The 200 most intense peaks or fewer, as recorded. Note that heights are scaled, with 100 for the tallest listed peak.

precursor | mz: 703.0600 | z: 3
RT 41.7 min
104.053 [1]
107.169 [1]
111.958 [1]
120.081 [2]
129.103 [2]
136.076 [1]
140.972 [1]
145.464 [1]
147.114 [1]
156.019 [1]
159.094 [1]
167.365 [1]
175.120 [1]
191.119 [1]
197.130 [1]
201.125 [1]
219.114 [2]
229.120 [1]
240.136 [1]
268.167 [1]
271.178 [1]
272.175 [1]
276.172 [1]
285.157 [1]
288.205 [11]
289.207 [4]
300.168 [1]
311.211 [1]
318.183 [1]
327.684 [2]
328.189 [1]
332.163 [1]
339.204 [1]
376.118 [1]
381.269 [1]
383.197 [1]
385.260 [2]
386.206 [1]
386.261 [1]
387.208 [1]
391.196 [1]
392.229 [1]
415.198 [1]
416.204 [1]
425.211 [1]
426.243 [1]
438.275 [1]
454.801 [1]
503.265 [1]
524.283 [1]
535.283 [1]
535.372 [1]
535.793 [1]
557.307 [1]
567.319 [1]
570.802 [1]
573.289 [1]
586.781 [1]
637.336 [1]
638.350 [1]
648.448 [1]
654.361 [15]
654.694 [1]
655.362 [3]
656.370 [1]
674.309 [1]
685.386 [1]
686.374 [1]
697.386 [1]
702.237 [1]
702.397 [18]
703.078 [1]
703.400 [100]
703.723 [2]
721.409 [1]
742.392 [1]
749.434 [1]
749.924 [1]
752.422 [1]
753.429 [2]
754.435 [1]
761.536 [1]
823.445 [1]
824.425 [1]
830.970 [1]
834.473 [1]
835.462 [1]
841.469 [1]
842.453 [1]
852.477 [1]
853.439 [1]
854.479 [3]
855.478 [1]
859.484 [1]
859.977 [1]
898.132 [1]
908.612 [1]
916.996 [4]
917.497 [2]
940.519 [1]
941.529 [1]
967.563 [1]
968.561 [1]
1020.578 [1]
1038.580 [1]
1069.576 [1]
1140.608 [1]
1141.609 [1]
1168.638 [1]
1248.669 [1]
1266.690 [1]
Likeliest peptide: AFVGQPAAVVEALTVPGDLPR
P(correct): 99%
Chemical formula: C96H155N25O28
Explained intensity: 24%
Protein: Indolepyruvate oxidoreductase subunit IorA (iorA, A0A4P6HRN3)
Protein positions: 345-365
Explained peaks:
| m/z | ion |
|---|---|
| 654.361 | y6 |
| 854.479 | y8 |
| 655.362 | y6 iso1 |
| 219.114 | b2 |
| 385.260 | y3 |
| 120.081 | immonium F |
| 327.684 | y6 2+ |
| 753.429 | y7 |
| 175.120 | y1 |
| 841.469 | b9 |
| 503.265 | b5 |
| 191.119 | a2 |
| 339.204 | int. PAAV |
| 855.478 | y8 iso1 |
| 285.157 | int. VGQ |
| 967.563 | y9 |
| 557.307 | y5 |
| 742.392 | b8 |
| 567.319 | int. PAAVVE |
| 229.120 | int. VE |
| 1069.576 | b11 |
| 940.519 | b10 |
| 328.189 | int. VVE |
| 318.183 | b3 |
| 1140.608 | b12 |
| 1141.609 | b12 iso1 |
| 272.175 | y2 |
| 656.370 | y6 iso2 |
| 386.261 | y3 iso1 |
| 300.168 | b3-H2O |
| 197.130 | int. VP |
| 823.445 | b9-H2O |
| 637.336 | y6-NH3 |
| 968.561 | y9 iso1 |
| 941.529 | b10 iso1 |
| 383.197 | int. PGDL |
| 697.386 | p-NH3 3+ |
| 240.136 | int. PAA |
| 201.125 | int. TV |
| 1020.578 | y10-H2O |
| 438.275 | int. PAAVV |
| 754.435 | y7 iso1 |
| 824.425 | b9-NH3 |

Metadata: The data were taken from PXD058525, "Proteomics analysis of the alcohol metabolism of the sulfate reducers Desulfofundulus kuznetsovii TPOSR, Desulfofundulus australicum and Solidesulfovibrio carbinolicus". Mid-exponential cells pelleted, sonicated, reduced (DTT), urea-denatured, acrylamide-alkylated, protein aggregation capture on magnetic beads, on-bead trypsin digestion, C8 cleanup; label-free nLC-MS/MS on Orbitrap Exploris 480. Sample conditions: material: cells; genotype: wild type; treatment: electron donor: ethanol; dose: 20 mM; medium: sulfate basal medium with cobalt and vitamin B12; time: mid-exponential phase. Digestion: trypsin. Instrument and fragmentation method: Orbitrap Exploris 480, HCD.